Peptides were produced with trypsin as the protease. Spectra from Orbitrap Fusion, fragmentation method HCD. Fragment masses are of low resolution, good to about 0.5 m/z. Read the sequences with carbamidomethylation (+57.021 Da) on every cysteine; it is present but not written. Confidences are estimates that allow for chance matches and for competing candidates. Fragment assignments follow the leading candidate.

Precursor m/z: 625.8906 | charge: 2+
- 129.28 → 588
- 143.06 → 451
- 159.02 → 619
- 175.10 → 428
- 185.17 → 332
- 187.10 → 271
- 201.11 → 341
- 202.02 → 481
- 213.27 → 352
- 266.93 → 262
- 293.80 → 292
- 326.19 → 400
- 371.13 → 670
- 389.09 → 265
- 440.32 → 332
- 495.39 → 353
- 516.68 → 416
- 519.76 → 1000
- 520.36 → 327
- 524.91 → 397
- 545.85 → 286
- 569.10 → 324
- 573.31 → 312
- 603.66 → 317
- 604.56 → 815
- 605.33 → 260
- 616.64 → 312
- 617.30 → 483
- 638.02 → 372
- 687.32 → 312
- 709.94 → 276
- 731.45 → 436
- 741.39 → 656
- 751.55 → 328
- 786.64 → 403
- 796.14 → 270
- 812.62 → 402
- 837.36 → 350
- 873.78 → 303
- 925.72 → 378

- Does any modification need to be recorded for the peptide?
  No, there is none to report.

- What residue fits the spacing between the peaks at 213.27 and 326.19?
  Observed difference: 112.92. Matching residue: leucine or isoleucine (L/I). Residue mass: 113.08.

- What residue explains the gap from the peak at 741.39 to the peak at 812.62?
  A difference of 71.23 is observed; it matches alanine (A), residue mass 71.04.

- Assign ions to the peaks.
  y5 (604.56), y6 +H (741.39), y7 +A (812.62), y8 +L (925.72), b2 +VI (213.27), b3 +L (326.19), y1-H2O (129.28), b7-H2O^2+ (389.09), a2 (185.17), p-H2O^2+ (617.30)

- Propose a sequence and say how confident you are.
  * VILLAHFGRPK 0.99

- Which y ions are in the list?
  y5, y6, y7 and y8.

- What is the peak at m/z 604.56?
  The ion at m/z 604.56 is y5, corresponding to the last 5 residues (FGRPK), charge 1+.

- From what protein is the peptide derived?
  Phosphoglycerate kinase (pgk, A9W5A7), residues 56 to 66.